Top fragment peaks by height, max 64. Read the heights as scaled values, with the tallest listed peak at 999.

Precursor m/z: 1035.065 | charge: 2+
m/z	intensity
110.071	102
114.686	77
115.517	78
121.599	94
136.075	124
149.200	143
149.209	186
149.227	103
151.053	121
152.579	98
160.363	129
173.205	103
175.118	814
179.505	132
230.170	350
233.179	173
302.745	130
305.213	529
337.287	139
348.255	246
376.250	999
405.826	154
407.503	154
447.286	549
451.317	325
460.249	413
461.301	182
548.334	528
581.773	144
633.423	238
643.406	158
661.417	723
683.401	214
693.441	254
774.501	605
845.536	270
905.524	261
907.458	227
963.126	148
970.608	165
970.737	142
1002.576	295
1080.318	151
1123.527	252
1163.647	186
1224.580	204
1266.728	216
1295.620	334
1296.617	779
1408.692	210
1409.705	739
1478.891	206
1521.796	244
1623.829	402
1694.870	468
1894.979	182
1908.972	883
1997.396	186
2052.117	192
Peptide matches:
* (tmtpro)-AATIIATSEGSLW(kyn)GLDR (confidence 85%)
* something unlisted (confidence 15%)
Mods: a TMTpro tag on the N-terminus and oxidation to kynurenine on W13
Bond coverage: 10 of 16
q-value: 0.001
Taxon: Mus musculus
Measured neutral mass: 2068.115 Da
Peaks accounted for:
175.118  y1
460.249  y4
907.458  y8
1123.527  y10
1224.580  y11
1295.620  y12
1408.692  y13
1521.796  y14
376.250  b1
447.286  b2
548.334  b3
661.417  b4
774.501  b5
845.536  b6
643.406  b4-H2O
348.255  a1
633.423  a4
305.213  whole tag

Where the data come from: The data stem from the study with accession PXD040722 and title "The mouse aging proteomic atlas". The sample was obtained from Mus musculus. Recorded for this sample: strain: C57BL/6J; genotype: wild type; mixed in run: ages 6, 15, 24 and 30 months. Digestion: trypsin. Instrument: Orbitrap Fusion Lumos.